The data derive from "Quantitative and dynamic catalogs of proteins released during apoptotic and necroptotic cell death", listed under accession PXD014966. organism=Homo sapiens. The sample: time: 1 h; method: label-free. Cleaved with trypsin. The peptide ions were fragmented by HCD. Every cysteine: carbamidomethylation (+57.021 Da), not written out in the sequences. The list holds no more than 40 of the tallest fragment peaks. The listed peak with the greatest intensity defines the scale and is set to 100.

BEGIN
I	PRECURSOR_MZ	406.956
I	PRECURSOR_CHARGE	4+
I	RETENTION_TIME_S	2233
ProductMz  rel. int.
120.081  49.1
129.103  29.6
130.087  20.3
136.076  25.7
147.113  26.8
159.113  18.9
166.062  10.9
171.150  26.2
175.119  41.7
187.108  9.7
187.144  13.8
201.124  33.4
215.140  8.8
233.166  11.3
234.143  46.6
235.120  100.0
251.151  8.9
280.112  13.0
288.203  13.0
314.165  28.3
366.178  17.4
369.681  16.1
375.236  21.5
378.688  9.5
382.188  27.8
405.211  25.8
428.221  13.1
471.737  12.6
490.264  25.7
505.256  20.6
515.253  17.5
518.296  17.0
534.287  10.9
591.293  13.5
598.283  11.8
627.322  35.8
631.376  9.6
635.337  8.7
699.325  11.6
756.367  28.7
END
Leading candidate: PHFITSSVEHDSIR (near certain)
Modified residues: none
Chemical formula: C71H109N21O23
Calculated mass: 1623.8005 Da
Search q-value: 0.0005
Species: Homo sapiens
Identified fragments: y1 +R at 175.119; y2 +I at 288.203; y3 +S at 375.236; y4 +D at 490.264; y5 +H at 627.322; y5^2 at 314.165; y6 +E at 756.367; y6^2 at 378.688; y7^2 +V at 428.221; y8^2 +S at 471.737; y9^2 +S at 515.253; b2 +PH at 235.120; b3 +F at 382.188; y6-H2O^2 at 369.681; int. SV-CO at 159.113; int. SV at 187.108; int. IT-CO at 187.144; int. SI at 201.124; int. IT at 215.140; int. VEH at 366.178; imm. F at 120.081